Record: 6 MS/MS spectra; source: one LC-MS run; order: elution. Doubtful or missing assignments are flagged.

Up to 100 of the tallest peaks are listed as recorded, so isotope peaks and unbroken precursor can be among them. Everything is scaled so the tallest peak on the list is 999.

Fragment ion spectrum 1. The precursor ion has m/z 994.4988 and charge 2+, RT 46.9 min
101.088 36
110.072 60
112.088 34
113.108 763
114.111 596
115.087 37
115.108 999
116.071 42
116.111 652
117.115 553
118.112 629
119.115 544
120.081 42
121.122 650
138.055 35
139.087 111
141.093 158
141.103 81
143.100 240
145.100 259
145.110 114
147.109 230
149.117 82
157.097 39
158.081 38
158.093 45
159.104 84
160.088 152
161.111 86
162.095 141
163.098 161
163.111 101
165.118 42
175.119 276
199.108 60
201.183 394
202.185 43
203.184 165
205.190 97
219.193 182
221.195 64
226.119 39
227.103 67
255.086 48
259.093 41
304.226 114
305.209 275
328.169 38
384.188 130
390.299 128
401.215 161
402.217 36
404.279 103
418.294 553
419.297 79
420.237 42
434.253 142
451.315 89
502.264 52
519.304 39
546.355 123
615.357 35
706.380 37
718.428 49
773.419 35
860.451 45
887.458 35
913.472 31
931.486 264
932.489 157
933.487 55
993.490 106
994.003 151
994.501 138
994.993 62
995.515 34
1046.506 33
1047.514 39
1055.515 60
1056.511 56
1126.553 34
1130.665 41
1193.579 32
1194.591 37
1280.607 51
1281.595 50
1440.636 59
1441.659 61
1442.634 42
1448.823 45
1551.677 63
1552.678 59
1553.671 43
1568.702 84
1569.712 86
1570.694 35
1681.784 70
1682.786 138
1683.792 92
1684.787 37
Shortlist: {"[iTRAQ8plex]-IQC[Carbamidomethyl]SFDASGTLTPER as its M+2 isotope": 0.99}
Peak assignments:
ion	m/z
R-NH3 immonium	112.088
reporter	113.108
reporter	114.111
reporter	115.108
reporter	116.111
reporter	117.115
reporter	118.112
reporter	119.115
reporter	121.122
y(1)-NH3	158.093
y(1)	175.119
y(3)-NH3	384.188
a(1)	390.299
y(3)	401.215
y(3) isotope	402.217
b(1)	418.294
b(1) isotope	419.297
y(4)	502.264
b(2)	546.355
b(3)	706.380
y(7)	773.419
y(8)	860.451
y(9)-H2O	913.472
y(9)	931.486
y(9) isotope	932.489
y(9) 2nd isotope	933.487
y(10)	1046.506
y(10) isotope	1047.514
b(6)	1055.515
b(6) isotope	1056.511
b(7)	1126.553
y(11)	1193.579
y(11) isotope	1194.591
y(12)	1280.607
y(13)	1440.636
y(14)-NH3	1551.677
y(14)-NH3 isotope	1552.678
y(14)-NH3 2nd isotope	1553.671
y(14)	1568.702
y(14) isotope	1569.712

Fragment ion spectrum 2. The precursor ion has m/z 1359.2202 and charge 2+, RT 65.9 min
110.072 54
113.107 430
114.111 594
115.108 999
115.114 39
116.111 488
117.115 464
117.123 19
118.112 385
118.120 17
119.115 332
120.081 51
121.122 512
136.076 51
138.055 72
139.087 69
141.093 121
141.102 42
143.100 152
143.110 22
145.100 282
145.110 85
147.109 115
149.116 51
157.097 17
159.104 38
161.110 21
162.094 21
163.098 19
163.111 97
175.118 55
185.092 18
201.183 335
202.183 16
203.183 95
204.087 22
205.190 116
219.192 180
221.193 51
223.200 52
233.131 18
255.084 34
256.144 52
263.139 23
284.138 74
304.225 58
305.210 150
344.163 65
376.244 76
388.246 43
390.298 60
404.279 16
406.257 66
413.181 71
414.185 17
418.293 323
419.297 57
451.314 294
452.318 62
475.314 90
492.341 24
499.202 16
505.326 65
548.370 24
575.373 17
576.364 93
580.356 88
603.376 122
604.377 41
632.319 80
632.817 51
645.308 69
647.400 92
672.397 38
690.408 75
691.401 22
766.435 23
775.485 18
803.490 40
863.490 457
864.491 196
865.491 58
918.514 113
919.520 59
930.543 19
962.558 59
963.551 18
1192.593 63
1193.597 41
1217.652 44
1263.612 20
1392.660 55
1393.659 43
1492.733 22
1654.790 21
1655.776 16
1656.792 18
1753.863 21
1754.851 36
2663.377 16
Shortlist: {"[iTRAQ8plex]-LGQSLDC[Carbamidomethyl]NAEVYVVPWEK[iTRAQ8plex] as its M+2 isotope": 0.99}
Peak assignments:
ion	m/z
reporter	113.107
reporter	114.111
reporter	115.108
reporter	115.114
reporter	116.111
reporter	117.115
reporter	117.123
reporter	118.112
reporter	118.120
reporter	119.115
reporter	121.122
Y immonium	136.076
intact tag	305.210
a(1)	390.298
PWE internal	413.181
PWE internal isotope	414.185
b(1)	418.293
b(1) isotope	419.297
y(1)	451.314
y(1) isotope	452.318
b(2)	475.314
a(3)	575.373
y(2)	580.356
b(3)	603.376
b(3) isotope	604.377
b(4)-H2O	672.397
b(4)	690.408
y(3)	766.435
b(5)	803.490
y(4)	863.490
y(4) isotope	864.491
y(4) 2nd isotope	865.491
b(6)	918.514
b(6) isotope	919.520
y(5)	962.558
b(8)	1192.593
b(8) isotope	1193.597
b(9)	1263.612
b(10)	1392.660
b(10) isotope	1393.659
b(12)	1654.790
b(13)	1753.863

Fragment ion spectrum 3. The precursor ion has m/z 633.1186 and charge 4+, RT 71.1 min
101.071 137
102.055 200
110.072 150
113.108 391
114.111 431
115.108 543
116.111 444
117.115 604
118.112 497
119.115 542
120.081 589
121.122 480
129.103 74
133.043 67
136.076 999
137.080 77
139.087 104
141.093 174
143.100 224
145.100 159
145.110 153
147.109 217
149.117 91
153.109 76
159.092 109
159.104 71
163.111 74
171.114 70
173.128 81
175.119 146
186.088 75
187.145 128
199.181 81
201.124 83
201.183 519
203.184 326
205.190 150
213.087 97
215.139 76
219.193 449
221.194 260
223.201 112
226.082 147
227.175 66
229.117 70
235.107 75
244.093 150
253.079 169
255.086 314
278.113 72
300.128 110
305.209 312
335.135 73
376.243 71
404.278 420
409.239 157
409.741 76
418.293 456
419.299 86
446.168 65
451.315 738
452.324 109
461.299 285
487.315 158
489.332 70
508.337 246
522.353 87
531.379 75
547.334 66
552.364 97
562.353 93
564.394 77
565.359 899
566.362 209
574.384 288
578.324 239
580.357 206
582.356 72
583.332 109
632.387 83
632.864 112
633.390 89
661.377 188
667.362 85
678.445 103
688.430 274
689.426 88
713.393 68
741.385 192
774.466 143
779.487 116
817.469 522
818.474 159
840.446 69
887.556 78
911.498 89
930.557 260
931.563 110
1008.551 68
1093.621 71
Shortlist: {"[iTRAQ8plex]-VGLNELYNGQILETIGGK[iTRAQ8plex] as its M+3 isotope": 0.90, "[iTRAQ8plex]-VGLNELYN[Deamidated]GQILETIGGK[iTRAQ8plex] as its M+2 isotope": 0.10}
Deamidation and a 13C precursor both add about 1 Da.
Peak assignments under the best match:
ion	m/z
Q immonium	101.071
E immonium	102.055
reporter	113.108
reporter	114.111
reporter	115.108
reporter	116.111
reporter	117.115
reporter	118.112
reporter	119.115
reporter	121.122
Y immonium	136.076
Y immonium isotope	137.080
NGQ internal	300.128
intact tag	305.209
YNG internal	335.135
b(1)	404.278
y(1)	451.315
b(2)	461.299
y(2)	508.337
y(3)	565.359
y(3) isotope	566.362
b(3)	574.384
y(4)	678.445
b(4)	688.430
y(5)	779.487
b(5)	817.469
b(5) isotope	818.474
y(14)-NH3²⁺	911.498
b(6)	930.557
b(6) isotope	931.563
b(7)	1093.621

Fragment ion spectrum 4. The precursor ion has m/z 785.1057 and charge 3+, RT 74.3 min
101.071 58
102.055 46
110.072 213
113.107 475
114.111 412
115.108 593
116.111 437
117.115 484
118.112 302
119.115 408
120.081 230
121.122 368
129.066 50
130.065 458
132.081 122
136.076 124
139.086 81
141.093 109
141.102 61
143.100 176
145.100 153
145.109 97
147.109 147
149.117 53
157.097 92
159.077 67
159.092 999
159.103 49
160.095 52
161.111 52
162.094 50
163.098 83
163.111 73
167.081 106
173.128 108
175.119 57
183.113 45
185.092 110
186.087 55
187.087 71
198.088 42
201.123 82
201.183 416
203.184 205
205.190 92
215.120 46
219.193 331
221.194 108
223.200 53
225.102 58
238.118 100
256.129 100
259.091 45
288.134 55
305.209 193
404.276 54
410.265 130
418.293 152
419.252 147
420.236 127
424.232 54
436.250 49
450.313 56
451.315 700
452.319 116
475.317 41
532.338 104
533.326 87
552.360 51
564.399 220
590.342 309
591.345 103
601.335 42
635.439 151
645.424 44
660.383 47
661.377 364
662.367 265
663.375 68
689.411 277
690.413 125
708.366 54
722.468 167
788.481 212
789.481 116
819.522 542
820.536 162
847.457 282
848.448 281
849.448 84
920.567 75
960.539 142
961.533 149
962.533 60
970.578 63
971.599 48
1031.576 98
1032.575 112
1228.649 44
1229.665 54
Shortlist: {"[iTRAQ8plex]-N[Deamidated]LEWIAGGTWTPSALK[iTRAQ8plex]": 0.80, "[iTRAQ8plex]-NLEWIAGGTWTPSALK[iTRAQ8plex] as its M+1 isotope": 0.10}
Deamidation and a 13C precursor both add about 1 Da.
Peak assignments under the best match:
ion	m/z
E immonium	102.055
reporter	113.107
reporter	114.111
reporter	115.108
reporter	116.111
reporter	117.115
reporter	118.112
reporter	119.115
reporter	121.122
W immonium	159.092
W immonium isotope	160.095
AGG internal	186.087
PSA-H2O internal	238.118
PSA internal	256.129
y(5)²⁺	410.265
b(1)	420.236
y(1)	451.315
y(1) isotope	452.319
b(2)	533.326
y(2)	564.399
y(3)	635.439
y(10)²⁺	661.377
b(3)	662.367
b(3) isotope	663.375
y(4)	722.468
y(5)	819.522
b(4)	848.448
b(4) isotope	849.448
y(6)	920.567
b(5)	961.533
b(5) isotope	962.533
b(6)	1032.575
b(9)-H2O	1229.665

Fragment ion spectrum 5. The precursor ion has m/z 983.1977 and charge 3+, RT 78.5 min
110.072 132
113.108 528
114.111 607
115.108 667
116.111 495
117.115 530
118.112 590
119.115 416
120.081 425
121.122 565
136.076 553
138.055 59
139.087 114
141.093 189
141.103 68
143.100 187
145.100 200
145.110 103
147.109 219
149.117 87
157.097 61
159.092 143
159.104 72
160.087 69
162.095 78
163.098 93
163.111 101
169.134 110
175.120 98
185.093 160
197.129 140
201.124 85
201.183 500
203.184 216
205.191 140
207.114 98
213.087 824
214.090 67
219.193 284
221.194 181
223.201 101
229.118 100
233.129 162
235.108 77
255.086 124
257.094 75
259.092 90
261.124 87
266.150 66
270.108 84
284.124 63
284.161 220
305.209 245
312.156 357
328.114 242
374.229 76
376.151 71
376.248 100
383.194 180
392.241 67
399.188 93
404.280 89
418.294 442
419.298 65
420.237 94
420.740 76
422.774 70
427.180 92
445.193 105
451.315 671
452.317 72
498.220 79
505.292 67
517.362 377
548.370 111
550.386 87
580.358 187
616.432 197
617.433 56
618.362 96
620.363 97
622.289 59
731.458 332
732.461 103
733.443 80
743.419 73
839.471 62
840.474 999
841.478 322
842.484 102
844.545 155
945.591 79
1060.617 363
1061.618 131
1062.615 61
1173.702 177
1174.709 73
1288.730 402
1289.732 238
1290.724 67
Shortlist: {"[iTRAQ8plex]-LVVDLTDIDPDVAYSSVPYEK[iTRAQ8plex] as its M+1 isotope": 0.99}
Peak assignments:
ion	m/z
reporter	113.108
reporter	114.111
reporter	115.108
reporter	116.111
reporter	117.115
reporter	118.112
reporter	119.115
reporter	121.122
Y immonium	136.076
SVP-H2O internal	266.150
SVP internal	284.161
intact tag	305.209
PDV internal	312.156
DPD internal	328.114
PDVA internal	383.194
b(1)	418.294
b(1) isotope	419.298
DPDV internal	427.180
DLTD internal	445.193
y(1)	451.315
y(1) isotope	452.317
b(2)	517.362
y(2)	580.358
b(3)	616.432
b(3) isotope	617.433
b(4)	731.458
b(4) isotope	732.461
y(3)	743.419
y(4)	840.474
y(4) isotope	841.478
y(4) 2nd isotope	842.484
b(5)	844.545
b(6)	945.591
b(7)	1060.617
b(7) isotope	1061.618
b(7) 2nd isotope	1062.615
b(8)	1173.702
b(8) isotope	1174.709
b(9)	1288.730
b(9) isotope	1289.732

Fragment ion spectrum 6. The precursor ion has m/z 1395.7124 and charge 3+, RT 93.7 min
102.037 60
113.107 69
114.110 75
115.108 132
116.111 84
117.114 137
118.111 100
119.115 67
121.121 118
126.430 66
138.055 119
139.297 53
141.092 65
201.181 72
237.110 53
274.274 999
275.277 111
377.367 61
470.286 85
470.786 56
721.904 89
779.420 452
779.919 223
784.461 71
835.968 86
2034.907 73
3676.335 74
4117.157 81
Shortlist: {"[iTRAQ8plex]-K[iTRAQ8plex]SDLFQDDLYPDTAGPEAALEAEEWFEGK[iTRAQ8plex] as its M+1 isotope": 0.60}
Peak assignments:
ion	m/z
reporter	113.107
reporter	114.110
reporter	115.108
reporter	116.111
reporter	117.114
reporter	118.111
reporter	119.115
reporter	121.121
b(3)²⁺	470.286
b(3)²⁺ isotope	470.786
b(7)²⁺	721.904
b(8)²⁺	779.420
b(8)²⁺ isotope	779.919
y(4)	784.461
b(9)²⁺	835.968

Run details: The biological material was derived from Homo sapiens. The sample: material: uterosacral ligament connective tissue. The peptides result from digestion with trypsin. Instrument used: Q Exactive.